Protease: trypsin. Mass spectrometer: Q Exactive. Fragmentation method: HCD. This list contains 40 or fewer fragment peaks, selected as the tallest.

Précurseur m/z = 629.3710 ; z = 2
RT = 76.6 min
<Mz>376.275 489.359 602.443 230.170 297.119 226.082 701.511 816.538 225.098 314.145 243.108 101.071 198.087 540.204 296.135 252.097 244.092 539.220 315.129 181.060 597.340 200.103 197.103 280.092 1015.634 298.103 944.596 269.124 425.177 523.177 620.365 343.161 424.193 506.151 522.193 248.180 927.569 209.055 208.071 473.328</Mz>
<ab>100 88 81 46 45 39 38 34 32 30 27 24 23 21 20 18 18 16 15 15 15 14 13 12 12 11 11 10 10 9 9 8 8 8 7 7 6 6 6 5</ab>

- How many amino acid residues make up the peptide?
  Length: 9 residues.

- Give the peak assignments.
  376.275 is y1 +K(+229.16), 489.359 is y2 +L, 602.443 is y3 +L, 701.511 is y4 +V, 816.538 is y5 +D, 944.596 is y6 +Q, 1015.634 is y7 +A, 243.108 is b2 +QN, 314.145 is b3 +A, 927.569 is y6-NH3, 225.098 is b2-H2O, 226.082 is b2-NH3, 296.135 is b3-H2O, 297.119 is b3-NH3, 424.193 is b4-H2O, 425.177 is b4-NH3, 539.220 is b5-H2O, 540.204 is b5-NH3, 101.071 is a1, 620.365 is parent-H2O^2+, 200.103 is internal AQ, 244.092 is internal QD, 315.129 is internal AQD, 343.161 is internal QDV, 230.170 is whole tag

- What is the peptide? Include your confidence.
  1. QNAQDVLLK(+229.16), probability 0.99

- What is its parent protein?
  Laminin subunit beta-1 (Lamb1, P02469), residues 1477 to 1485.

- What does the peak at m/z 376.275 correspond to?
  That peak, m/z 376.275, is y1: the last residue (K), charge 1+.

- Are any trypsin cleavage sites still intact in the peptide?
  Zero missed sites.